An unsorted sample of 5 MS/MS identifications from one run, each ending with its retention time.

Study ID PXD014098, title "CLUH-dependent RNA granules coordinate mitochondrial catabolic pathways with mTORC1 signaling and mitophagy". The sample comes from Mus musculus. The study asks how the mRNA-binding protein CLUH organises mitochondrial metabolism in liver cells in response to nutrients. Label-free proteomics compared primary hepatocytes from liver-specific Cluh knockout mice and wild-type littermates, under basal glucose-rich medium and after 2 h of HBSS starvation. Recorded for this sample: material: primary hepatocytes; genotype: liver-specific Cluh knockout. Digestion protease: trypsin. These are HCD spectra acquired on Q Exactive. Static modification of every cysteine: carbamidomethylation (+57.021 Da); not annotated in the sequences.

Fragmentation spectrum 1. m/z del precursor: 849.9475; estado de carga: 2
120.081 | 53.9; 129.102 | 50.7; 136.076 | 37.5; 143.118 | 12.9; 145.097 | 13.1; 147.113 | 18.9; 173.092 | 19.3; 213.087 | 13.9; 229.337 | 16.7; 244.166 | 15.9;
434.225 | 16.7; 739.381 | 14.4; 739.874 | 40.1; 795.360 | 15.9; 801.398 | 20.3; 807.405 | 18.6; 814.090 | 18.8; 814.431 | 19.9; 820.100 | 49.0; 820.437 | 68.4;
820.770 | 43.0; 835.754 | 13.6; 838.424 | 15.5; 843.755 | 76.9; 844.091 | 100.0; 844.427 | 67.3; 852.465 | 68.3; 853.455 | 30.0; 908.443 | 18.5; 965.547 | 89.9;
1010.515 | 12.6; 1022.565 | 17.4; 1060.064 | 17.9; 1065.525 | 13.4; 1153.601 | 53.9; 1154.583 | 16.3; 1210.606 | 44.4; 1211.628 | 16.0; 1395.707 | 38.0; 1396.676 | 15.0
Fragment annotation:
* 814.431 = y16++
* 739.381 = b7
* 852.465 = b8 +I
* 965.547 = b9 +L
* 1022.565 = b10 +G
* 1153.601 = b11 +M
* 1210.606 = b12 +G
* 1395.707 = b14 +GQ
* 739.874 = b15-H2O++
* 173.092 = a2
Candidate peptides:
1. AERPDGLILGMGGQTAL | 0.99
Eluted at 157.9 min

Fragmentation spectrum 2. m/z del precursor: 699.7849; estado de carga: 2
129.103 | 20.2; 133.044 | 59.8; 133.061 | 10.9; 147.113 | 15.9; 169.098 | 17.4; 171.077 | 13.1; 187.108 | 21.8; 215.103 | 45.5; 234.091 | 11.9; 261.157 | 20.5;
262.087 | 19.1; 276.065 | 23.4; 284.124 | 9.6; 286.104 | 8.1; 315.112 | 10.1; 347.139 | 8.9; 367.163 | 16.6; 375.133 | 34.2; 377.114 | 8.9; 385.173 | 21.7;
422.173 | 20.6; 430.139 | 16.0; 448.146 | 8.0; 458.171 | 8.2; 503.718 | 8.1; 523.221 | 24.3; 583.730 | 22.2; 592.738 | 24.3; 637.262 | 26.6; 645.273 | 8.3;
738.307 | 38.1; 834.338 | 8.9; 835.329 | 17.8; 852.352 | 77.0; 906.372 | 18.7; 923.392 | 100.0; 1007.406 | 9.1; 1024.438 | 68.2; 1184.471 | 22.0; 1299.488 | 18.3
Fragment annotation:
* 147.113 = y1 +K
* 422.173 = y3 +CN[+0.9840]
* 523.221 = y4 +T
* 637.262 = y5 +N
* 738.307 = y6 +T
* 852.352 = y7 +N
* 923.392 = y8 +A
* 1024.438 = y9 +T
* 1184.471 = y10 +C
* 592.738 = y10++
* 1299.488 = y11 +D
* 215.103 = b2 +VD
* 375.133 = b3 +C
* 129.103 = y1-H2O
* 834.338 = y7-H2O
* 835.329 = y7-NH3
* 906.372 = y8-NH3
* 1007.406 = y9-NH3
* 503.718 = y9-H2O++
* 583.730 = y10-H2O++
* 458.171 = b4-H2O
* 187.108 = a2
* 347.139 = a3
* 234.091 = int(CT-CO)
* 262.087 = int(CT)
* 276.065 = int(DC)
* 377.114 = int(DCT)
* 133.044 = imm(C(cam))
Candidate peptides:
1. VDCTANTNTCN[+0.9840]K | 0.95
Eluted at 15.8 min

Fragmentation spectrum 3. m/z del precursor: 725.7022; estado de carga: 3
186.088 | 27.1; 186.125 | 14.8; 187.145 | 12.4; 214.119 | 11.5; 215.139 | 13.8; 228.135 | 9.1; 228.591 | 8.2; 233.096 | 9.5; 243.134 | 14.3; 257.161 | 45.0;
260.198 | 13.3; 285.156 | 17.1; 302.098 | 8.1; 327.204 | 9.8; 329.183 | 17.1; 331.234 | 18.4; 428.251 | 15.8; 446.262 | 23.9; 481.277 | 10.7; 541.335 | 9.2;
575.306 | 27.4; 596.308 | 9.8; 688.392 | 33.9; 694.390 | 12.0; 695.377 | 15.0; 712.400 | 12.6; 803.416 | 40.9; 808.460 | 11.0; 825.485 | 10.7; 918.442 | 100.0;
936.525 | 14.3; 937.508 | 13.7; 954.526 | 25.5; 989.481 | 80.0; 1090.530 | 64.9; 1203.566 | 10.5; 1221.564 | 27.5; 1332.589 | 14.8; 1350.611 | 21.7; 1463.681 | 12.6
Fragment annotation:
* 260.198 = y2 +LK
* 331.234 = y3 +A
* 446.262 = y4 +N[+0.9840]
* 575.306 = y5 +E
* 688.392 = y6 +L
* 803.416 = y7 +D
* 918.442 = y8 +D
* 989.481 = y9 +A
* 1090.530 = y10 +T
* 1221.564 = y11 +M
* 1350.611 = y12 +E
* 186.088 = b3 +GAG
* 285.156 = b4 +V
* 712.400 = b8
* 825.485 = b9 +L
* 954.526 = b10 +E
* 428.251 = y4-H2O
* 1203.566 = y11-H2O
* 481.277 = b6-H2O
* 596.308 = b7-NH3
* 694.390 = b8-H2O
* 695.377 = b8-NH3
* 808.460 = b9-NH3
* 936.525 = b10-H2O
* 937.508 = b10-NH3
* 257.161 = a4
* 186.125 = int(NV-CO)
* 187.145 = int(TL-CO)
* 214.119 = int(NV)
* 215.139 = int(TL)
* 228.135 = int(LN)
* 233.096 = int(MT)
* 243.134 = int(LE)
* 302.098 = int(ADD)
* 327.204 = int(LNV)
* 329.183 = int(TLN)
Candidate peptides:
1. GAGVTLNVLEMTADDLEN[+0.9840]ALK | 0.99
Eluted at 226.6 min

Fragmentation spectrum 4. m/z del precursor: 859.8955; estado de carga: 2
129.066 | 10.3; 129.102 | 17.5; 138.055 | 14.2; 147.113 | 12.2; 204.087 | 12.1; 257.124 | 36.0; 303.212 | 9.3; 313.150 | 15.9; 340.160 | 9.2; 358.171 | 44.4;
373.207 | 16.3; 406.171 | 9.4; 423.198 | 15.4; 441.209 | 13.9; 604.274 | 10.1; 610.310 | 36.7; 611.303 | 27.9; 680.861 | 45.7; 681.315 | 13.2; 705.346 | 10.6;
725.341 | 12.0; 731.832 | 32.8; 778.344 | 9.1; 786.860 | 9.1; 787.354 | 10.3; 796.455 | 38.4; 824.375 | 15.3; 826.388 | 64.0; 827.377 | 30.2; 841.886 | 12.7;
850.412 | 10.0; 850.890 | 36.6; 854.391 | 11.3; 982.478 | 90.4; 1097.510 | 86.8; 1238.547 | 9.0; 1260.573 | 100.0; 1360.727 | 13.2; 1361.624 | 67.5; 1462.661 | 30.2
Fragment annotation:
* 147.113 = y1 +K
* 303.212 = y2 +R
* 610.310 = y4 +CF
* 725.341 = y5 +D
* 826.388 = y6 +T
* 982.478 = y8 +GV
* 1097.510 = y9 +N[+0.9840]
* 1260.573 = y10 +Y
* 1361.624 = y11 +T
* 681.315 = y11++
* 1462.661 = y12 +T
* 731.832 = y12++
* 824.375 = y14++ +GQ
* 129.066 = b2 +AG
* 257.124 = b3 +Q
* 358.171 = b4 +T
* 129.102 = y1-H2O
* 786.860 = y13-H2O++
* 787.354 = y13-NH3++
* 340.160 = b4-H2O
* 441.209 = b5-H2O
* 604.274 = b6-H2O
* 850.890 = prec-H2O++
Candidate peptides:
1. AGQTTYN[+0.9840]GVTDCFRK | 0.99
Eluted at 70.4 min

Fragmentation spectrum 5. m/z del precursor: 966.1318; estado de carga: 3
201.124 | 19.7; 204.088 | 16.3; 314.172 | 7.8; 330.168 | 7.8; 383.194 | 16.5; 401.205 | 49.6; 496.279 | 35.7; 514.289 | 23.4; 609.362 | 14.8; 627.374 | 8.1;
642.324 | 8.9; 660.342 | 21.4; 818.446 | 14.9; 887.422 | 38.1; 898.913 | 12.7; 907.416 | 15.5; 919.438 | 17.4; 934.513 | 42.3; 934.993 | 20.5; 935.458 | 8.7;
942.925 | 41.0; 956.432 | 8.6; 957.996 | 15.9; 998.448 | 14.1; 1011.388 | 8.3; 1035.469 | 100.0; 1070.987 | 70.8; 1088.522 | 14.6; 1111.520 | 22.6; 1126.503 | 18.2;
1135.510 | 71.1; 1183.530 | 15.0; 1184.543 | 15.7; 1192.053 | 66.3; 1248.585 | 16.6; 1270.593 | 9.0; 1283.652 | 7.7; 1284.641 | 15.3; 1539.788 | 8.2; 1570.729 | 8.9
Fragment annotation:
* 660.342 = y5
* 1270.593 = y11
* 1570.729 = y14 +TQA
* 907.416 = y16++ +QD
* 942.925 = y17++ +A
* 1035.469 = y19++ +GQ
* 1070.987 = y20++ +A
* 1135.510 = y21++ +E
* 1192.053 = y22++ +L
* 1248.585 = y23++ +L
* 201.124 = b2 +SI
* 330.168 = b3 +E
* 401.205 = b4 +A
* 514.289 = b5 +L
* 627.374 = b6 +L
* 998.448 = y18-NH3++
* 1126.503 = y21-H2O++
* 383.194 = b4-H2O
* 496.279 = b5-H2O
* 609.362 = b6-H2O
* 314.172 = int(IEA)
Candidate peptides:
1. SIEALLEAGQAQDTQASHAEAN[+0.9840]QQQTR | 0.85
2. other | 0.15
Eluted at 113.7 min